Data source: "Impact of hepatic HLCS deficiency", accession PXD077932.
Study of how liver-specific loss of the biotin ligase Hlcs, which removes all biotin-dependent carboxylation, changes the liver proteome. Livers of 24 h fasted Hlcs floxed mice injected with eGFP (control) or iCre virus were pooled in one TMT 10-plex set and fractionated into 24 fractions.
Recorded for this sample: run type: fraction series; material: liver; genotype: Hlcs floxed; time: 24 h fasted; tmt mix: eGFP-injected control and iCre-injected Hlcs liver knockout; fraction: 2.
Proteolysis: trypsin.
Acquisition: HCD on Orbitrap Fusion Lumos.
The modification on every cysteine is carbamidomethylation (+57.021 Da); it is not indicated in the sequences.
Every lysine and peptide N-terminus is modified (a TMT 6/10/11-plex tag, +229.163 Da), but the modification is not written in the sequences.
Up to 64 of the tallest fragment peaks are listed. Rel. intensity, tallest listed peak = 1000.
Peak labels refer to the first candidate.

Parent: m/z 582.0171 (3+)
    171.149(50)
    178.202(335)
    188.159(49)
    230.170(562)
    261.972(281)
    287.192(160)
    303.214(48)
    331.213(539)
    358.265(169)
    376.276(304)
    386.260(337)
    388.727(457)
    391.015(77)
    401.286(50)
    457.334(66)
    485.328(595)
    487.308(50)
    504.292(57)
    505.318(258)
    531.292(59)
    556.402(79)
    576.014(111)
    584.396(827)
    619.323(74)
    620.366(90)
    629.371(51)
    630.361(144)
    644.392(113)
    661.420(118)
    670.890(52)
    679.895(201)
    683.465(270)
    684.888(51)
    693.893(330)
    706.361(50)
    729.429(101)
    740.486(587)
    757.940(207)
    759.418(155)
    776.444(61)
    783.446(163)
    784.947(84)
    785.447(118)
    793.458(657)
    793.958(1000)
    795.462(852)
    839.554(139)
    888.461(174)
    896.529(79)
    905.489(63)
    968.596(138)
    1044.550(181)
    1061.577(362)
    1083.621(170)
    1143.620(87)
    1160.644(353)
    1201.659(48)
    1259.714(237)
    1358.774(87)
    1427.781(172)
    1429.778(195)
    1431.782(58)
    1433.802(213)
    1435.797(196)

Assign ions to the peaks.
376.276 [y1 +K]; 505.318 [y2 +E]; 661.420 [y3 +R]; 331.213 [y3²⁺]; 776.444 [y4 +D]; 388.727 [y4²⁺]; 905.489 [y5 +E]; 1061.577 [y7 +GV]; 531.292 [y7²⁺]; 1160.644 [y8 +V]; 1259.714 [y9 +V]; 630.361 [y9²⁺]; 1358.774 [y10 +V]; 679.895 [y10²⁺]; 729.429 [y11²⁺ +V]; 287.192 [b1 +G]; 386.260 [b2 +V]; 485.328 [b3 +V]; 584.396 [b4 +V]; 683.465 [b5 +V]; 740.486 [b6 +G]; 839.554 [b7 +V]; 968.596 [b8 +E]; 1083.621 [b9 +D]; 620.366 [b10²⁺ +R]; 684.888 [b11²⁺ +E]; 487.308 [y2-H2O]; 644.392 [y3-NH3]; 759.418 [y4-NH3]; 888.461 [y5-NH3]; 1044.550 [y7-NH3]; 1143.620 [y8-NH3]; 670.890 [y10-H2O²⁺]; 358.265 [a2]; 457.334 [a3]; 556.402 [a4]; 576.014 [p-H2O³⁺]; 230.170 [tag ion]

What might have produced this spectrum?
GVVVVGVEDREK
Est. probability: 99%

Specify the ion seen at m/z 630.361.
m/z 630.361, ion y9²⁺, the last 9 residues (VVGVEDREK), charge 2+.

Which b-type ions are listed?
b1, b2, b3, b4, b5, b6, b7, b8, b9, b10 and b11.